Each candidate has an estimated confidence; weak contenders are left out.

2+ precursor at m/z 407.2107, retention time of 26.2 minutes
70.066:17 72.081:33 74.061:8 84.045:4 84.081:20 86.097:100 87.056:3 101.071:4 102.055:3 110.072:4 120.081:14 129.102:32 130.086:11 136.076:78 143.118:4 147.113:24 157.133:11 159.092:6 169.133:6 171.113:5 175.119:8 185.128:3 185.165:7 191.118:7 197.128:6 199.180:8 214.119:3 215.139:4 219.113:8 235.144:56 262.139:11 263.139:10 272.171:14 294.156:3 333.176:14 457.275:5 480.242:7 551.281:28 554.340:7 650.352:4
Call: YVAFADK, 99%
Theoretical neutral mass: 812.4069 Da | Precursor error: -0.0 ppm | Explained intensity: 61% | Bond coverage: 6 of 6 | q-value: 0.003 | Precursor neutral mass: 812.407 Da | Order not fixed by the main ion series: none
Fragment assignments: 72.08 Imm-V; 84.08 Imm-K-17; 120.08 Imm-F; 129.10 y1-18; 130.09 y1-17; 136.08 Imm-Y; 143.12 internal VA-28; 147.11 y1; 171.11 internal VA; 191.12 internal AF-28; 219.11 internal AF; 235.14 a2; 262.14 y2; 263.14 b2; 333.18 y3; 480.24 y4; 551.28 y5; 650.35 y6

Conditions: Cleaved with trypsin.